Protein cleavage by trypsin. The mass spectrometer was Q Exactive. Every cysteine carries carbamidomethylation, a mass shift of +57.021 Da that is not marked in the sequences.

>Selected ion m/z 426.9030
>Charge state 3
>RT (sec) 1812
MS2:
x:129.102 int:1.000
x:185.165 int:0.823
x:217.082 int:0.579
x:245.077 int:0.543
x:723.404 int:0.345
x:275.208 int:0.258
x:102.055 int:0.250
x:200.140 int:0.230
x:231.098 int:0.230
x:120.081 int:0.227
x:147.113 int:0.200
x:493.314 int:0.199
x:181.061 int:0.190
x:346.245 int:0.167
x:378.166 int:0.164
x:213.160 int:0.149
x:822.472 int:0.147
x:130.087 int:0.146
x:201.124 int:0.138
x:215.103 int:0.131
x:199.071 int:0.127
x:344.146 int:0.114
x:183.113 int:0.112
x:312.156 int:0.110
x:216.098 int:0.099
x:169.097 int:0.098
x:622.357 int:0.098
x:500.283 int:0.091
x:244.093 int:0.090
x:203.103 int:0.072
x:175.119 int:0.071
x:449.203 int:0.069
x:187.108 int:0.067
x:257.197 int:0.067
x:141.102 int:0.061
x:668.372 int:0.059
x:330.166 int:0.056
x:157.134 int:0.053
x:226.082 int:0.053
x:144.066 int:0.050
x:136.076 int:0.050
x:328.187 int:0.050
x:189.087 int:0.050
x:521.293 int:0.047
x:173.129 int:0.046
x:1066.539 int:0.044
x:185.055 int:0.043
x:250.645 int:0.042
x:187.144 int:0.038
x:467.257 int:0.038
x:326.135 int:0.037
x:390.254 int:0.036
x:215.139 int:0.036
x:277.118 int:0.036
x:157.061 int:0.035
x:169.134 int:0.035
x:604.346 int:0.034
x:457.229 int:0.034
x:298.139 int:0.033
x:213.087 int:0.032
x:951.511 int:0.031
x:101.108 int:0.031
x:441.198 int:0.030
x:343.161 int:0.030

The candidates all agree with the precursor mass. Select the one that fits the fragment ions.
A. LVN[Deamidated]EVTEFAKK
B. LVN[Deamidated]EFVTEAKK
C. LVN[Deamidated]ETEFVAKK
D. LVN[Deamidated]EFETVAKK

A (LVN[Deamidated]EVTEFAKK). Match counts for b and y ions: 12 for A, 9 for B, 9 for C and 9 for D.

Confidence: confident, 99%
Annotated peaks:
  101.108 imm K
  102.055 imm E
  120.081 imm F
  129.102 y1-H2O+
  130.087 y1-NH3+
  147.113 y1+
  185.165 a2+
  213.160 b2+
  257.197 y2-H2O+
  275.208 y2+
  312.156 int. EVT-H2O
  326.135 int. VN[Deamidated]E-H2O
  328.187 b3+
  330.166 int. EVT
  344.146 int. VN[Deamidated]E
  346.245 y3+
  378.166 int. TEF
  449.203 int. TEFA
  457.229 b4+
  467.257 y8-H2O++
  493.314 y4+
  604.346 y5-H2O+
  622.357 y5+
  723.404 y6+
  822.472 y7+
  951.511 y8+
  1066.539 y9+